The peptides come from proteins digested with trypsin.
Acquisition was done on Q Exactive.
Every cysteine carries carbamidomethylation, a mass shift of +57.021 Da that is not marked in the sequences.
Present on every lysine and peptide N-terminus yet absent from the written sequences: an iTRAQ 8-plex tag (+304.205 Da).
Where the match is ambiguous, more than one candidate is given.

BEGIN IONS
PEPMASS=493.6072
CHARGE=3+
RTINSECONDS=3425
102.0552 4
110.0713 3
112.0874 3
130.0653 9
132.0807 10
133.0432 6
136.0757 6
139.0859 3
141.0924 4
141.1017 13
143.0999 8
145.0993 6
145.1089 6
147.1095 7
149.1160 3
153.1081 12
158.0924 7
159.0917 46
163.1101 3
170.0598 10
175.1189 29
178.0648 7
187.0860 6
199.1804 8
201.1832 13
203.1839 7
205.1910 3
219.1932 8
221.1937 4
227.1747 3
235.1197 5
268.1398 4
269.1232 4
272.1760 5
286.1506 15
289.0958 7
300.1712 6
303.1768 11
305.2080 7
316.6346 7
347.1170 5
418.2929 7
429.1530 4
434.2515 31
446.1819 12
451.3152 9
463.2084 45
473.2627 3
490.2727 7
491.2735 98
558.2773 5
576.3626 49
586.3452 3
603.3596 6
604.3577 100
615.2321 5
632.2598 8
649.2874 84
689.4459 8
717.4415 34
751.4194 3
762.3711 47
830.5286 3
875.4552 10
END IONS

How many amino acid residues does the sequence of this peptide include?
The peptide is 9 residues long.

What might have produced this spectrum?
{"EGLLLWCQR": 0.99}

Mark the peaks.
E immonium (102.0552), R-NH3 immonium (112.0874), C(cam) immonium (133.0432), y_1-NH3 (158.0924), W immonium (159.0917), y_1 (175.1189), LL-CO internal (199.1804), LL internal (227.1747), LW-CO internal (272.1760), y_2-NH3 (286.1506), CQ internal (289.0958), LW internal (300.1712), y_2 (303.1768), y_4-NH3^2+ (316.6346), WC internal (347.1170), b_1 (434.2515), y_3-NH3 (446.1819), y_3 (463.2084), b_2-H2O (473.2627), b_2 (491.2735), a_3 (576.3626), b_3-H2O (586.3452), b_3 (604.3577), y_4-NH3 (632.2598), y_4 (649.2874), a_4 (689.4459), b_4 (717.4415), y_5 (762.3711), b_5 (830.5286), y_6 (875.4552)

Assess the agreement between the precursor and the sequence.
Error in ppm: -1.4 (calculated m/z 493.6079).